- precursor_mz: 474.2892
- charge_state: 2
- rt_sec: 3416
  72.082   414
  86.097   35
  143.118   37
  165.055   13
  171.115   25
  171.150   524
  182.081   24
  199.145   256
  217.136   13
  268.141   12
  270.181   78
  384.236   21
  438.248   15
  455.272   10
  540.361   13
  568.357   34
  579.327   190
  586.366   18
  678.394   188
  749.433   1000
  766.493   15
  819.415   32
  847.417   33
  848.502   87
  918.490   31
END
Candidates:
1) VVAVGRALY: very strong
Monoisotopic mass: 946.5600 Da
Error: +4.1 ppm
Share of listed intensity explained: 93%
Bond coverage: 5 of 8
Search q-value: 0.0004
Source protein: DNA damage-binding protein 1 (DDB1, Q16531)
Position in protein: 509-517
Taxon: Homo sapiens
Neutral mass: 946.564 Da
Peak identities: 72.082 [imm(V)], 86.097 [imm(L/I)], 143.118 [int(VA-CO)], 171.115 [int(VA)], 171.150 [a2], 182.081 [y1], 199.145 [b2], 270.181 [b3], 384.236 [int(AVGR)], 579.327 [y5], 678.394 [y6], 749.433 [y7], 766.493 [b8], 848.502 [y8]

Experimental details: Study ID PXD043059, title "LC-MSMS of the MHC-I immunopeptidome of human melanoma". The origin of the sample is Homo sapiens. The sample: extract: MHC class I immunoprecipitated peptides. No enzymatic digestion preceded the measurement of these peptides. MS/MS acquired on orbitrap.